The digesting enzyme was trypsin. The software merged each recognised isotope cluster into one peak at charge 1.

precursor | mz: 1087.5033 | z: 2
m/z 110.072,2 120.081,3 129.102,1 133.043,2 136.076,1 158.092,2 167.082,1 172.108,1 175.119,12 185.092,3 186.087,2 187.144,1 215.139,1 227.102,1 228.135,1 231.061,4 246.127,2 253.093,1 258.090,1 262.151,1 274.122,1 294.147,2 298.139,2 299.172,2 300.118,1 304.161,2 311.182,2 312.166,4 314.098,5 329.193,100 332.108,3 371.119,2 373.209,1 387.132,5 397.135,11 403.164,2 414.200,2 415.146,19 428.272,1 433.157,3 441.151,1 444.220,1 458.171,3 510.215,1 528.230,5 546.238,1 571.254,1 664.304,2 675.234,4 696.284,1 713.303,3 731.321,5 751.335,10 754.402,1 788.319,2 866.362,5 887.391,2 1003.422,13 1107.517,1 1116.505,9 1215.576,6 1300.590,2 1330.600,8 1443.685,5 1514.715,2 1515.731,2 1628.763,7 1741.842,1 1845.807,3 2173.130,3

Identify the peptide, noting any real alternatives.
DDTTINALDVLHDSGYDPGR
Reliability: almost certain, 99%

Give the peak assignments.
110.072 -> imm(H), 136.076 -> imm(Y), 158.092 -> y_1-NH3, 175.119 -> y_1, 186.087 -> internal NA, 187.144 -> internal TI-CO, 215.139 -> internal TI, 228.135 -> internal IN, 231.061 -> b_2, 253.093 -> internal HD, 299.172 -> internal INA, 311.182 -> y_3-H2O, 312.166 -> y_3-NH3, 314.098 -> b_3-H2O, 329.193 -> y_3, 332.108 -> b_3, 414.200 -> internal NALD, 415.146 -> b_4-H2O, 433.157 -> b_4, 444.220 -> y_4, 528.230 -> b_5-H2O, 546.238 -> b_5, 664.304 -> y_6, 713.303 -> b_7-H2O, 731.321 -> b_7, 751.335 -> y_7, 866.362 -> y_8, 1003.422 -> y_9, 1116.505 -> y_10, 1215.576 -> y_11, 1330.600 -> y_12, 1443.685 -> y_13, 1514.715 -> y_14, 1515.731 -> y_14 iso1, 1628.763 -> y_15, 1741.842 -> y_16, 1845.807 -> b_17